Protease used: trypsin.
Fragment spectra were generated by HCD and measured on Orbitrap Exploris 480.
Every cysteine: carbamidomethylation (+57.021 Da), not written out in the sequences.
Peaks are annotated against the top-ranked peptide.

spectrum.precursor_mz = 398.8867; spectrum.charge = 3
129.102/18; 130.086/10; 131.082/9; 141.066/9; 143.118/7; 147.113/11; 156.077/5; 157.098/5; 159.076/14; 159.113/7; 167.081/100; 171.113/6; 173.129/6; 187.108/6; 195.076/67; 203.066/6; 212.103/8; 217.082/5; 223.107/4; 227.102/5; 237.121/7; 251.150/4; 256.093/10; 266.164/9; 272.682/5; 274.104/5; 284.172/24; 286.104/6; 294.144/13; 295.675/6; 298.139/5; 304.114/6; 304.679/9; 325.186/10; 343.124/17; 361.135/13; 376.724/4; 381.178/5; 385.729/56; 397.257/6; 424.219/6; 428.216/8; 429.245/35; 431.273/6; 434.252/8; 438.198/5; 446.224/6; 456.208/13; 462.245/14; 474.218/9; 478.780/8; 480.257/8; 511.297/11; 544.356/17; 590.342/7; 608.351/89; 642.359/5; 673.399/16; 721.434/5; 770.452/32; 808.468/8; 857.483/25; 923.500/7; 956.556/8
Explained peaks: 147.113 y1 +K, 284.172 y2 +H, 397.257 y3 +L, 511.297 y4 +N, 608.351 y5 +P, 304.679 y5++, 721.434 y6 +I, 808.468 y7 +S, 923.500 y8 +D, 171.113 b2 +IG, 474.218 b5 +TDS, 129.102 y1-H2O, 130.086 y1-NH3, 456.208 b5-H2O, 143.118 a2, 446.224 a5, 256.093 int GTD-H2O, 274.104 int GTD, 286.104 int TDS-H2O, 304.114 int TDS, 325.186 int IPN, 361.135 int GTDS, 462.245 int PNLH
Proposed peptide: IGTDSIPNLHK (confidence 99%)
Modifications: none | Chemical formula: C52H87N15O17 | Theoretical neutral mass: 1193.6404 Da | Matched intensity: 34% | Precursor neutral mass: 1193.638 Da | Cleavage: one end was not made by the enzyme | Residues whose order the peaks leave open: I1-G2